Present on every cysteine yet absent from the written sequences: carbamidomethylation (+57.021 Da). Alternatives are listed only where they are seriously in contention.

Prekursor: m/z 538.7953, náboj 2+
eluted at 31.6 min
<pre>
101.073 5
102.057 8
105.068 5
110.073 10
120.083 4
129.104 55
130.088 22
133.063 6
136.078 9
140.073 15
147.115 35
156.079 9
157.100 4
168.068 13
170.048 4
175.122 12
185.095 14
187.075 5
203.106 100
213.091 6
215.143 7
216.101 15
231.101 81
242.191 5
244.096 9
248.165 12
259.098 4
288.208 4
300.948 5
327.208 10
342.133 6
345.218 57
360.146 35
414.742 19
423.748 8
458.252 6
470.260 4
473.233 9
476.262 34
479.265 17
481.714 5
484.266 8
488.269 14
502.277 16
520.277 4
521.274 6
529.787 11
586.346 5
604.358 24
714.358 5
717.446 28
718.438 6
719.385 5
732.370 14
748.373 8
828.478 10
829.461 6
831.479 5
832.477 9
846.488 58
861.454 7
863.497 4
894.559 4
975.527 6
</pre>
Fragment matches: Imm-E at 102.06 | y1-H2O at 129.10 | y1-NH3 at 130.09 | y1 at 147.12 | a2 at 203.11 | b2-H2O at 213.09 | b2 at 231.10 | LK internal at 242.19 | y2 at 248.17 | EE internal at 259.10 | y3-H2O at 327.21 | b3-H2O at 342.13 | y3 at 345.22 | b3 at 360.15 | y7-H2O^2 at 414.74 | y7^2 at 423.75 | y4-H2O at 458.25 | b4 at 473.23 | y4 at 476.26 | y8-H2O^2 at 479.27 | y8^2 at 488.27 | ELKM internal at 502.28 | precursor-H2O^2 at 529.79 | y5-H2O at 586.35 | y5 at 604.36 | b6-H2O at 714.36 | y6 at 717.45 | b6 at 732.37 | y7-H2O at 828.48 | y7-NH3 at 829.46 | y7 at 846.49 | y8 at 975.53
First choice: TEELKMPTK - confident
Mods: none
Molecular formula: C46H81N11O16S
Error: +16.4 ppm
Backbone bonds with an ion: 8 of 8
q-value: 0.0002
Neutral mass: 1075.576 Da
Stretches of unproven order: none

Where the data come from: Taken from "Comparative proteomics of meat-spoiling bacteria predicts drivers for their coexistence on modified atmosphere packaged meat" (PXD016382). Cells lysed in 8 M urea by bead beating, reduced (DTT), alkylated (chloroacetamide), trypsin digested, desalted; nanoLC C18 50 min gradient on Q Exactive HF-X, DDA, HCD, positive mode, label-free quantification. Recorded for this sample: material: bacterial cells; medium: meat simulation medium; time: exponential growth phase. The proteins had been digested by trypsin. Note that the data were acquired on Q Exactive HF-X with HCD fragmentation.